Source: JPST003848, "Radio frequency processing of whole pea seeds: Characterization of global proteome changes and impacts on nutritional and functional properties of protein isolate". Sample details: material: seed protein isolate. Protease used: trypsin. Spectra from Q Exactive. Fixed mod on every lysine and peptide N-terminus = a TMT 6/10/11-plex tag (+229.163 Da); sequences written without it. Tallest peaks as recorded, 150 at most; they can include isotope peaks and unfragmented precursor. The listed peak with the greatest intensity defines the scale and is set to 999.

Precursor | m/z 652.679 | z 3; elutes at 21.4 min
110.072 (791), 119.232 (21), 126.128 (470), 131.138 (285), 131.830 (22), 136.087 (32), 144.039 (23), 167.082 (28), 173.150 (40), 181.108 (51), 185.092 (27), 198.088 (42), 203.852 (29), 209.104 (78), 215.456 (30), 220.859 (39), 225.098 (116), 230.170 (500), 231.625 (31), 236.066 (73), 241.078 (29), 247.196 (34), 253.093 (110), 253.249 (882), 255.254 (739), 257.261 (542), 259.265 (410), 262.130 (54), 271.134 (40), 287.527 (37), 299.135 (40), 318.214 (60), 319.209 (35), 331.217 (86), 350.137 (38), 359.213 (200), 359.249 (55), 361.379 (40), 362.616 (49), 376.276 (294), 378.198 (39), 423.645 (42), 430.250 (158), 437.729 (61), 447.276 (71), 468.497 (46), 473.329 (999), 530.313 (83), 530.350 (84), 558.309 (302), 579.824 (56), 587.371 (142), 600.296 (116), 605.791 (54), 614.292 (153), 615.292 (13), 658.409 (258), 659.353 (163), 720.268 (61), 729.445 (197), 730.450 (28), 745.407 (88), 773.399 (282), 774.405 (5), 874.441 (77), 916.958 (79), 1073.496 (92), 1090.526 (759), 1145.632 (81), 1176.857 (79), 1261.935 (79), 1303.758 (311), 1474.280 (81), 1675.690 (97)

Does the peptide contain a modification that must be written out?
No, nothing to report.

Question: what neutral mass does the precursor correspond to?
First m/z − 1.00728, then × 3: 1955.015 Da.

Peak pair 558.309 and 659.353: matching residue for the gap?
Gap 101.044: threonine (T), residue mass 101.048.

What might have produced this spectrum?
EAQTNTTDHAANPK
Probability: 99%

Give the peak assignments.
473.329 -> y2, 110.072 -> imm H, 1090.526 -> b8, 230.170 -> intact tag, 126.128 -> reporter, 558.309 -> b3, 376.276 -> y1, 131.138 -> reporter, 773.399 -> b5, 658.409 -> y4, 359.213 -> b1, 729.445 -> y5, 659.353 -> b4, 430.250 -> b2, 614.292 -> b9 2+, 587.371 -> y3, 225.098 -> int DH-CO, 253.093 -> int DH, 1073.496 -> b8-NH3, 745.407 -> a5, 331.217 -> a1, 530.313 -> a3, 209.104 -> int HA, 874.441 -> b6, 359.249 -> y1-NH3, 181.108 -> int HA-CO, 730.450 -> y5 isotope, 774.405 -> b5 isotope